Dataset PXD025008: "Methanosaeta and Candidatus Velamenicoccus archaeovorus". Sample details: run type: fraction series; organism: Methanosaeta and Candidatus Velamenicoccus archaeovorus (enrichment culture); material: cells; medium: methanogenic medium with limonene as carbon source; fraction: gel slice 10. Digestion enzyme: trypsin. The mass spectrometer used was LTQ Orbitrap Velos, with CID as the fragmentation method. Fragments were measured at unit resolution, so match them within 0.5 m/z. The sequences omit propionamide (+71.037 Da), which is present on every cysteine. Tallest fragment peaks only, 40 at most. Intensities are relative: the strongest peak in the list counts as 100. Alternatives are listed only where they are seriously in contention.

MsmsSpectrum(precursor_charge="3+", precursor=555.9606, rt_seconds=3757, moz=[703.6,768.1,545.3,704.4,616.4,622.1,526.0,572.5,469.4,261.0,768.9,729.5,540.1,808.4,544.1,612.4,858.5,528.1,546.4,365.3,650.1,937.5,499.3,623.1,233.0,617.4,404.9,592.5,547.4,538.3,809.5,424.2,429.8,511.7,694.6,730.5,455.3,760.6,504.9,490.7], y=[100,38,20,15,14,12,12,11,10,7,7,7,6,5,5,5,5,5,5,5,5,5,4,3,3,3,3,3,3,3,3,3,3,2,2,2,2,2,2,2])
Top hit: MEYVYAALLLHSAGK
Certainty: very strong
Elemental formula: C77H120N18O21S
Explained intensity: 56%
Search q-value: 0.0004
Observed mass: 1664.860 Da
Residues the ladder does not order: Y5-A6, A7-L9, H11-G14
Peak assignments:
mz,ion
261.0,b2
424.2,b3
455.3,y9++
469.4,y13+++
499.3,y5
528.1,b9++
572.5,y11++
612.4,y6
622.1,y12++
703.6,y13++
760.6,b14++
768.1,y14++